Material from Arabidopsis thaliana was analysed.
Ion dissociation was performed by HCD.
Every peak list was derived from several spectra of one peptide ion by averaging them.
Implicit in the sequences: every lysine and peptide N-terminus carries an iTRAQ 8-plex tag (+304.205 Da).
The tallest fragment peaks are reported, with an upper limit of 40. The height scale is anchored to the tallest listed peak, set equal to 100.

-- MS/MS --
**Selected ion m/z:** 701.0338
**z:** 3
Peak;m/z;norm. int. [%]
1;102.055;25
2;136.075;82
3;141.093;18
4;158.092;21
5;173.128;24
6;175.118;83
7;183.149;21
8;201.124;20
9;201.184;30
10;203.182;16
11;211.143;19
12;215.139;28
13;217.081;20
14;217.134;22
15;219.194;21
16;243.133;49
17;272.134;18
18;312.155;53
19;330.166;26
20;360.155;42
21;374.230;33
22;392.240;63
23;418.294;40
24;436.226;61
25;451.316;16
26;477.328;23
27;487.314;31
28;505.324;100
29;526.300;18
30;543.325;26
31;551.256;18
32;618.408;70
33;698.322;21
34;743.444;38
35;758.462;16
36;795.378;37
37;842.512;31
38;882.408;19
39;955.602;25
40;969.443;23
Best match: SIIASENLSSPFDFNR
Estimated confidence: confident
Other possibilities: none in contention
Modified residues: only the fixed ones | Formula: C86[13C]7H145N24[15N]O30 | Monoisotopic mass: 2100.0794 Da | Share of listed intensity explained: 55% | Protein: Probable calcium-binding protein CML13 (CML13, Q94AZ4) | Protein positions: 52-67 | Order taken from the database: A4-L8, F14-N15
Fragment assignments: imm. E at 102.055 | y1-NH3 at 158.092 | internal-LS-CO at 173.128 | y1 at 175.118 | internal-LS at 201.124 | internal-SE at 217.081 | y2-NH3 at 272.134 | internal-PFD at 360.155 | b1 at 392.240 | y3 at 436.226 | a2 at 477.328 | b2-H2O at 487.314 | b2 at 505.324 | y4 at 551.256 | b3 at 618.408 | y5 at 698.322 | b5-H2O at 758.462 | y6 at 795.378 | y7 at 882.408 | y8 at 969.443